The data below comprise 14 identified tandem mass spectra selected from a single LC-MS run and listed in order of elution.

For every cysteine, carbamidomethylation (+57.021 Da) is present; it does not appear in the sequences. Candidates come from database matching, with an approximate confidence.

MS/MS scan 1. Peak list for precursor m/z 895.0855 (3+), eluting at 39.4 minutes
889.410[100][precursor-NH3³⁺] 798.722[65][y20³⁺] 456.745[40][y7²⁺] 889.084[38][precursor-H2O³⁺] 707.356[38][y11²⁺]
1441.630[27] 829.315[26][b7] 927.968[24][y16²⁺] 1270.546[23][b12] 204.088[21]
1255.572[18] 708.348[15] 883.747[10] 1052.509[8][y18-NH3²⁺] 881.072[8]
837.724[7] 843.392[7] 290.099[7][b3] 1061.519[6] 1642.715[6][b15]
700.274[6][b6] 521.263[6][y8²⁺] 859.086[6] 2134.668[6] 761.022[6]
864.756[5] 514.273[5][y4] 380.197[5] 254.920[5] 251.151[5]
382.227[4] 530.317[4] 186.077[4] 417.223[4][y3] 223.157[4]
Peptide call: SSDLCHEGIVGDRSEENRQPQNR
Estimated probability: 0.90

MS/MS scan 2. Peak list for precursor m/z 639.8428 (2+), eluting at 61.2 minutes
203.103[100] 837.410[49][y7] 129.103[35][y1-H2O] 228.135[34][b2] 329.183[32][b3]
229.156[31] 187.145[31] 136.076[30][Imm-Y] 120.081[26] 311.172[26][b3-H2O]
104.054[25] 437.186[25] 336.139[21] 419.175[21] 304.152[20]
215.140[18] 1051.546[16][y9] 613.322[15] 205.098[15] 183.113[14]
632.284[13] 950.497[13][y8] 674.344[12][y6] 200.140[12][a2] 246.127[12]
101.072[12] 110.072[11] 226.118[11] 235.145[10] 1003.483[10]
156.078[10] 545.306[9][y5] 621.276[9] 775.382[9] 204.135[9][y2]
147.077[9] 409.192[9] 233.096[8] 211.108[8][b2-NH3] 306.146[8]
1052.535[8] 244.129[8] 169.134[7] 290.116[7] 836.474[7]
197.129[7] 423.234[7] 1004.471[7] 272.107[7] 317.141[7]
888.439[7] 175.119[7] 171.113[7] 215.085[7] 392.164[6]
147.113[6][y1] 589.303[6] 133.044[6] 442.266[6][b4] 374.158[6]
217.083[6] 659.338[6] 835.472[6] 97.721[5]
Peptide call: LNTIYENNLGK
Estimated probability: 0.99

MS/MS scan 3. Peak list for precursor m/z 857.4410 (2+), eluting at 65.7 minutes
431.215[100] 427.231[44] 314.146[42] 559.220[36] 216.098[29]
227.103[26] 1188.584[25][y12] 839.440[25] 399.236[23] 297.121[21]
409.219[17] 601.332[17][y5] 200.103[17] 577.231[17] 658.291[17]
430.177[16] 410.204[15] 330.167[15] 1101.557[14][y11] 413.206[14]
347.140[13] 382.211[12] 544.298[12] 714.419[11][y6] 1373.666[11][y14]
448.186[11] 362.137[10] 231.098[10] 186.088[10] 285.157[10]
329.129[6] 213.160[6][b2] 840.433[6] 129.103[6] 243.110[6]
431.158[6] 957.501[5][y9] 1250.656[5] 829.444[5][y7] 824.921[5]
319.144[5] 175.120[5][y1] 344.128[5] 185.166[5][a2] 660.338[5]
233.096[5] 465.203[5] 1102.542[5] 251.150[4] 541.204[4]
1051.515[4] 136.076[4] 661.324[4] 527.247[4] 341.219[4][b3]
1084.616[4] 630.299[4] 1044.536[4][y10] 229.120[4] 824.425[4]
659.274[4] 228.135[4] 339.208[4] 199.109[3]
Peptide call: LVQNASGSGADLPTVER
Estimated probability: 0.90

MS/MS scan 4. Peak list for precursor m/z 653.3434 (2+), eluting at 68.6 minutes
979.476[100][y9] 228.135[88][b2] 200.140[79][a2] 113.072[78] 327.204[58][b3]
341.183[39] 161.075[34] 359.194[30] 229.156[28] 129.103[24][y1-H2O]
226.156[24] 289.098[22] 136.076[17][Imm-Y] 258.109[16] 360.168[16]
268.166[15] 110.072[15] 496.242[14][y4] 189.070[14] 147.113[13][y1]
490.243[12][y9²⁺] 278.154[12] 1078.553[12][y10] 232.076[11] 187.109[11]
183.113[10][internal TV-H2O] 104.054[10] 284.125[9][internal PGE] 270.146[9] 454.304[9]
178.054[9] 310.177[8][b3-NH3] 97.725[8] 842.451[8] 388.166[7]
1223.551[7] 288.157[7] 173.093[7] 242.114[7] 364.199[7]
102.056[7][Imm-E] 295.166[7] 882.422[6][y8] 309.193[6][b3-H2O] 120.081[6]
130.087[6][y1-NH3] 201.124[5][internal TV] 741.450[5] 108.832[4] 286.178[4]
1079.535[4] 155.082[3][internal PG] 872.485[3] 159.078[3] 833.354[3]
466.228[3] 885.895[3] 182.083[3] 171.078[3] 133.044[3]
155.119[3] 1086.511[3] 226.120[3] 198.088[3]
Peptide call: NLVPGETVYGEK
Estimated probability: 0.90

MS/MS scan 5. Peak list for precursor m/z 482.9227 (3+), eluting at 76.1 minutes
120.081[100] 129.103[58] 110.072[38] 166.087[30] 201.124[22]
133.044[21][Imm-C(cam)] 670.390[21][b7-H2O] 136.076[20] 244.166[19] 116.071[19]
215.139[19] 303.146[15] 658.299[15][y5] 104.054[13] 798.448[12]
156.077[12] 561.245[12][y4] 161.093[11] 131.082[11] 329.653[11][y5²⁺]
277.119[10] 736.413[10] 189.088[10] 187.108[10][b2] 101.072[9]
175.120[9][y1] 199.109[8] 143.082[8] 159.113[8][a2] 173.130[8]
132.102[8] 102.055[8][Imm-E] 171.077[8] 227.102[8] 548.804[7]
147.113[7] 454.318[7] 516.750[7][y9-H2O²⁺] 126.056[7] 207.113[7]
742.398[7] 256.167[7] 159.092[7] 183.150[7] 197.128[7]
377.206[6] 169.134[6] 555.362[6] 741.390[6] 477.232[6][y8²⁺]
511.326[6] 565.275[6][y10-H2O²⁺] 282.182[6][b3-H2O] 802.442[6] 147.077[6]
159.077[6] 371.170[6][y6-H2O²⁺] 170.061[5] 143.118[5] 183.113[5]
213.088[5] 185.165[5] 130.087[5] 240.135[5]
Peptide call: VSLPPPPTPPECR
Estimated probability: 0.90

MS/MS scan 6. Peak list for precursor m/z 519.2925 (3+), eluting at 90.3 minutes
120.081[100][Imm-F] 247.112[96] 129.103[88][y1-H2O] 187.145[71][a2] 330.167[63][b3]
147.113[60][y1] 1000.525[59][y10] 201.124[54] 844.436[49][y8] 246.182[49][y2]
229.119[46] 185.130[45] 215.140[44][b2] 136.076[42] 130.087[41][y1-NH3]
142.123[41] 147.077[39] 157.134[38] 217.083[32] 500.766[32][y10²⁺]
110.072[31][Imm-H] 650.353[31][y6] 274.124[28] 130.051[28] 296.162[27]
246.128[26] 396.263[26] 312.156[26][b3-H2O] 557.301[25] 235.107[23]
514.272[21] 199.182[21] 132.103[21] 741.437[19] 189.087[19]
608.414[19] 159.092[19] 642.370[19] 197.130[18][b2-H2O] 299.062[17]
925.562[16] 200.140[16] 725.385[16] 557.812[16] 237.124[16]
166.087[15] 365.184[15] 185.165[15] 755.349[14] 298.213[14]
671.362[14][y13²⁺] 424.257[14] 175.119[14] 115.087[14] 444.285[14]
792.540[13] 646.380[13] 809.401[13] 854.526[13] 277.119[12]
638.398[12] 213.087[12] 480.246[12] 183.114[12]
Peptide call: ITDLIGVGHGAFEVK
Estimated probability: 0.99

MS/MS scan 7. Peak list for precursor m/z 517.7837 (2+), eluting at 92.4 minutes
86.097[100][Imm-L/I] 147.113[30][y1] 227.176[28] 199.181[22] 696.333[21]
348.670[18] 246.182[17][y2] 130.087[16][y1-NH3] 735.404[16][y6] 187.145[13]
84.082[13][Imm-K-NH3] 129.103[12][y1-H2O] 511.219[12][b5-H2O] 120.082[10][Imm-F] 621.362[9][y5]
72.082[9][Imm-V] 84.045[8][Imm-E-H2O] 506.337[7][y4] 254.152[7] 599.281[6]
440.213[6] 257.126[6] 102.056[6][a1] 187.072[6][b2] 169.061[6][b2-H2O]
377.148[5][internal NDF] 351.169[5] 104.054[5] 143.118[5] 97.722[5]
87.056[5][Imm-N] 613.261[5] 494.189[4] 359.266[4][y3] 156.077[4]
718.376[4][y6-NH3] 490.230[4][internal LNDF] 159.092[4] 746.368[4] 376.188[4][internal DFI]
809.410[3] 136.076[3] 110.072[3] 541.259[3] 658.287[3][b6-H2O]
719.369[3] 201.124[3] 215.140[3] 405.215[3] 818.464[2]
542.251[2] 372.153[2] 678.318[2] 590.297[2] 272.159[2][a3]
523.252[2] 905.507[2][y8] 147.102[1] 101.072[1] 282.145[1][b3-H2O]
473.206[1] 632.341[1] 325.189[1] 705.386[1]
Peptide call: EGLNDFIVK
Estimated probability: 0.99

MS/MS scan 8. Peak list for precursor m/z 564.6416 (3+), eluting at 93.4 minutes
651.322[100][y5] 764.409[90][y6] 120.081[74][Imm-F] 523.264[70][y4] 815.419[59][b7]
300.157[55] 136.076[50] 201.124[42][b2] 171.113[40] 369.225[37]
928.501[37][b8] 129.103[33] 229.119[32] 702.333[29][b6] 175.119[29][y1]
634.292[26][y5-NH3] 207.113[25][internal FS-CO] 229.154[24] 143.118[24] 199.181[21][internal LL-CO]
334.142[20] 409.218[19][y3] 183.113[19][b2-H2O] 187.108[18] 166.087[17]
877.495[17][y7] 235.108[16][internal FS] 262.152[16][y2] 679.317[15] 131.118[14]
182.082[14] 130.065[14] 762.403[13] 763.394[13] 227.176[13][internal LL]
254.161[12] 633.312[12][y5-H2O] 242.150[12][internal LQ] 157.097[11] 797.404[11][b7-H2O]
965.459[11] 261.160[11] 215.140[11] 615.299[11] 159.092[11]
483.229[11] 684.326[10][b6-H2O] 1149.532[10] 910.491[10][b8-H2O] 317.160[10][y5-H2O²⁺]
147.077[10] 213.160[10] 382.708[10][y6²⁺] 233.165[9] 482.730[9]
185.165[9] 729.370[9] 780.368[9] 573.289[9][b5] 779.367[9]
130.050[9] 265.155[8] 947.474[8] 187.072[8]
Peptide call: LSKEDELLLQNFSR
Estimated probability: 0.99

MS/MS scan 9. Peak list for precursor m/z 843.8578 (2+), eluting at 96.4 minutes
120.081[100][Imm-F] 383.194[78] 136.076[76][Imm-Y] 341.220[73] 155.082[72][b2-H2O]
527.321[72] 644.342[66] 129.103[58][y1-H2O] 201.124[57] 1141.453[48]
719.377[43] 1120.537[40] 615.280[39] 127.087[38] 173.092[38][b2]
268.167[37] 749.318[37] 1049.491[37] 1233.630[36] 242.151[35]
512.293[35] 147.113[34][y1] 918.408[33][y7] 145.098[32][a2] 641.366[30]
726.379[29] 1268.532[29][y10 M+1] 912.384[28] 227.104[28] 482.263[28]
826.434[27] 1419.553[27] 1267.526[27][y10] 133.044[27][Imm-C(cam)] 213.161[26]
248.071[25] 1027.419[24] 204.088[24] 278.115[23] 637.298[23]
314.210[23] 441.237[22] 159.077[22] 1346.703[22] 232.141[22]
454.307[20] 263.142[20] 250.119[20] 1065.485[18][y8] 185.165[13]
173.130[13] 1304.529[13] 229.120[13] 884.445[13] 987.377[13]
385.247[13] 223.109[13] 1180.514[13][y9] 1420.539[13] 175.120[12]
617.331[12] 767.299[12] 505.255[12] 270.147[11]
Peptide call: TASCSDFSYENFMK
Estimated probability: 0.90

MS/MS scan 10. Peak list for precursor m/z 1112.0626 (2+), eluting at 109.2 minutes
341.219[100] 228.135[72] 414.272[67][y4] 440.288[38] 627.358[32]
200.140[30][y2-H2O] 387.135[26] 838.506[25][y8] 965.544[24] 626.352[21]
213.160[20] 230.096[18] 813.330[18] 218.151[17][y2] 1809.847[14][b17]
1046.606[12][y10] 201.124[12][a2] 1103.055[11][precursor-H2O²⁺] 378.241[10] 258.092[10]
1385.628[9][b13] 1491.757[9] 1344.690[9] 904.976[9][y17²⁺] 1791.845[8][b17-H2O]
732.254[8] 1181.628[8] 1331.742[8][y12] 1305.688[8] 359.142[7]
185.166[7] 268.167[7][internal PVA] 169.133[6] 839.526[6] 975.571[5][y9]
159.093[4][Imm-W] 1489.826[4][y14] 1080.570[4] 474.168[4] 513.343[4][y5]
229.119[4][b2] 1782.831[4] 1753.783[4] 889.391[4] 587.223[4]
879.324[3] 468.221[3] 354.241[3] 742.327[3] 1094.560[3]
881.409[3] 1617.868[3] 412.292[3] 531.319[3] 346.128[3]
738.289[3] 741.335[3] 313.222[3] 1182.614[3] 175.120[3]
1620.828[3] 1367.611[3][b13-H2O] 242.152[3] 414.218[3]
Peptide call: EVADGFDGTWVAHPDLVPVAK
Estimated probability: 0.99

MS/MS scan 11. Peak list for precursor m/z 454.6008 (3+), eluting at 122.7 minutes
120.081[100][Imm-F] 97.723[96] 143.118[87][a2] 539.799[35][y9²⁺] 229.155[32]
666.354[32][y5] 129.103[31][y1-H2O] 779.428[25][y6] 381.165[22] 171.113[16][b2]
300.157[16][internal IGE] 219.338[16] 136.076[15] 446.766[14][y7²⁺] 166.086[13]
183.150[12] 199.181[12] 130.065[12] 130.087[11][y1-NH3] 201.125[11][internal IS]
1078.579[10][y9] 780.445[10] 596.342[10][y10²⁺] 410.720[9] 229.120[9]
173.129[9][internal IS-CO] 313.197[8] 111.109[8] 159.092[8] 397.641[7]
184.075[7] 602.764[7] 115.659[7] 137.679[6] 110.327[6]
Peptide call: GLIGEIISRFEK
Estimated probability: 0.90

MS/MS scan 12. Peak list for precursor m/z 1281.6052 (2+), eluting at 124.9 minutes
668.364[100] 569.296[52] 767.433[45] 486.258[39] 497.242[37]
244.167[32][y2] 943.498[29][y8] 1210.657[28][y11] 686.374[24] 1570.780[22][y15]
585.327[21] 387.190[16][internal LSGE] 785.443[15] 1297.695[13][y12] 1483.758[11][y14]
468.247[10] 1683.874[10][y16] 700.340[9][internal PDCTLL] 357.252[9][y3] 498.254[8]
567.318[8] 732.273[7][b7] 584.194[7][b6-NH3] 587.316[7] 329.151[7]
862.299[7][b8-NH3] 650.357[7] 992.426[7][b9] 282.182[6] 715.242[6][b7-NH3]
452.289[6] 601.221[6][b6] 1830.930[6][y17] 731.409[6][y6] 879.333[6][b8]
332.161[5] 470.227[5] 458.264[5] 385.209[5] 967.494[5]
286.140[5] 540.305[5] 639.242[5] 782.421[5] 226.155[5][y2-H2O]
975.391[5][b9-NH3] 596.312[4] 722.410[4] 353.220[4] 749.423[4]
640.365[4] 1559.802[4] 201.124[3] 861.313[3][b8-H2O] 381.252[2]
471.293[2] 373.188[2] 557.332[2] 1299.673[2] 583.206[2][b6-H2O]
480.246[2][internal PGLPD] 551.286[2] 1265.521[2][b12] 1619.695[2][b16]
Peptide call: DGEGNQMFLSGESPGLPDCTLLPK
Estimated probability: 0.90

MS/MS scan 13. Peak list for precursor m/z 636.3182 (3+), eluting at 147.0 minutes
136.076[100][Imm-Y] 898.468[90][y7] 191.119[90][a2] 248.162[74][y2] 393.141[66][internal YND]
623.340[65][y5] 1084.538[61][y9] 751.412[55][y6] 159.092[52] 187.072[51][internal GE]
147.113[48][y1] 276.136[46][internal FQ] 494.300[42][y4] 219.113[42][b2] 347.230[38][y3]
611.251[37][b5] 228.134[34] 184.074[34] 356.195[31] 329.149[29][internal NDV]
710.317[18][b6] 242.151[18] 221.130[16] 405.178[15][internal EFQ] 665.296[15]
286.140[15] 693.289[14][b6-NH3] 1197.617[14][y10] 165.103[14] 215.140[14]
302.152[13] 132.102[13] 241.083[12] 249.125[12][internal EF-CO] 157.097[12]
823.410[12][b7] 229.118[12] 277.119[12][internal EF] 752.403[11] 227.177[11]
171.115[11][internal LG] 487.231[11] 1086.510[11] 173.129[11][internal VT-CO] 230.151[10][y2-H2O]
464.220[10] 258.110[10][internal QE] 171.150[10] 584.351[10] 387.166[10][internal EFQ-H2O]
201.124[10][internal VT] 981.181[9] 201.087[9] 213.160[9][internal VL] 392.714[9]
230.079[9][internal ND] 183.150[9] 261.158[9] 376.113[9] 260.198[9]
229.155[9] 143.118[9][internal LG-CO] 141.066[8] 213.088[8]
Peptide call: AFYNDVLGEFQEFVTK
Estimated probability: 0.99

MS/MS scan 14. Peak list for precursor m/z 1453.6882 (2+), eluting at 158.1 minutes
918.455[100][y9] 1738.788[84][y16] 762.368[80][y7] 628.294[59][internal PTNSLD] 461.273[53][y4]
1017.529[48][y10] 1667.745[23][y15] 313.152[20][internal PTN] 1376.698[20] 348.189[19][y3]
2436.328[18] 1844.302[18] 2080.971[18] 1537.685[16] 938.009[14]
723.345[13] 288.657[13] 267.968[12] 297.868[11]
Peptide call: EGGLAPTNSLDIAMCDMIVGVEGDLNSK
Estimated probability: 0.90

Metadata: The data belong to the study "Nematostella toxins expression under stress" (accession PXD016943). The sample derives from Nematostella vectensis. The study asks how abiotic stress affects venom (toxin) production in the sea anemone Nematostella vectensis from populations along a latitudinal cline. For proteomics, female polyps from a Massachusetts and a North Carolina population were exposed to a combined stress (heat, salinity, UV) or kept at control conditions, and their proteomes were compared by label-free quantification, with control and stress samples run in pairs and technical triplicates. Recorded for this sample: material: whole polyps (3 females pooled); strain: North Carolina population; treatment: control (20 °C, normal conditions). Enzyme: trypsin. MS/MS on Q Exactive, fragmentation by HCD.